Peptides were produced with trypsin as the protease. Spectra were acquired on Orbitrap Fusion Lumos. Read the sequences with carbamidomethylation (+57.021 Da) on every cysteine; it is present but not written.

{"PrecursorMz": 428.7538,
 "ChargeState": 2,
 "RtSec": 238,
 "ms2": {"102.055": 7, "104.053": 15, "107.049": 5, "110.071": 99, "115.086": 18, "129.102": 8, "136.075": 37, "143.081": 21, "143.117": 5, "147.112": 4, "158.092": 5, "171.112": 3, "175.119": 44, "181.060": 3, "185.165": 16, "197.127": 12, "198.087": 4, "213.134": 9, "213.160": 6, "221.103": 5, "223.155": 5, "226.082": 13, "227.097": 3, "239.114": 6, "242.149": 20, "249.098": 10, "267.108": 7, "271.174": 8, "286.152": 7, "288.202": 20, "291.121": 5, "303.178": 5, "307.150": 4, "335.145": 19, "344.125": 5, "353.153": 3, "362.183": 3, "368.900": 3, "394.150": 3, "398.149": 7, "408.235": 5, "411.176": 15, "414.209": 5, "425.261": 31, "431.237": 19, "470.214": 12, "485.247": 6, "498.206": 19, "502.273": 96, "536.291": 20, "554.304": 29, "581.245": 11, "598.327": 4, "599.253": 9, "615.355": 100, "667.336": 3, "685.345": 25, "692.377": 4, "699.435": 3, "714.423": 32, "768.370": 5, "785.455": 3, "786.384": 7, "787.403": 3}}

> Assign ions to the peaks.
175.119  y1
303.178  y2
431.237  y3
502.273  y4
615.355  y5
714.423  y6
785.455  y7
143.081  b2
242.149  b3
158.092  y1-NH3
286.152  y2-NH3
414.209  y3-NH3
485.247  y4-NH3
598.327  y5-NH3
115.086  a2
143.117  int AV-CO
171.112  int AV
185.165  int VL-CO
213.160  int VL

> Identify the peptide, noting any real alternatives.
#1 AAVLAQQR (confidence 0.99)

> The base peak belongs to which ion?
m/z 615.355 = y5; the last 5 residues (LAQQR), charge 1+.

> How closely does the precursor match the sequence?
Calculated m/z 428.7536 implies an error of +0.5 ppm.

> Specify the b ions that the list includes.
b2 and b3.

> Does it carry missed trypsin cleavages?
No, none.